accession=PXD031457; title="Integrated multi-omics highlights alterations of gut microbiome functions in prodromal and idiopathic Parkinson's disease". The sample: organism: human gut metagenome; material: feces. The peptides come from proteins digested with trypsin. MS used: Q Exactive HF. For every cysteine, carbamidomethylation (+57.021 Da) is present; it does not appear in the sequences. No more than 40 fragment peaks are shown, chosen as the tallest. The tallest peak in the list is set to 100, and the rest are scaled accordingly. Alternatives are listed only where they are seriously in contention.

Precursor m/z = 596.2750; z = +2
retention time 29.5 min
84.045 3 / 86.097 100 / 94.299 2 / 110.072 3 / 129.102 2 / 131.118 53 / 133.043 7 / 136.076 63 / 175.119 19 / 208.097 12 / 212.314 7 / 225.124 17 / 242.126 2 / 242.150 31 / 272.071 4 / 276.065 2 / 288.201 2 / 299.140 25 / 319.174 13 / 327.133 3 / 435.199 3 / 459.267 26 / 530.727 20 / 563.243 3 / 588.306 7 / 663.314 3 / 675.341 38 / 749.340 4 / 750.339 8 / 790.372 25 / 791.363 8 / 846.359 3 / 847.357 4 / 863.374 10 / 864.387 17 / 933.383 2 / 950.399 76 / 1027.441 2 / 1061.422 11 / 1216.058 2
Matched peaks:
175.119 → y1
288.201 → y2
459.267 → y4
588.306 → y5
675.341 → y6
790.372 → y7
950.399 → y8
242.150 → b2
1061.422 → y9-NH3
530.727 → y9-H2O++
225.124 → b2-NH3
276.065 → internal CD
84.045 → immonium E-H2O
86.097 → immonium L/I
133.043 → immonium C(cam)
791.363 → y7 13C
Candidates, best first:
1) LQCDSEGNLR [99%]
Modifications: only the fixed ones; Molecular formula: C46H78N16O19S; Error: +0.4 ppm; Intensity explained: 61%; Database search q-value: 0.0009; Precursor neutral mass: 1190.535 Da; Order not shown by the fragments: L1-Q2, G7-N8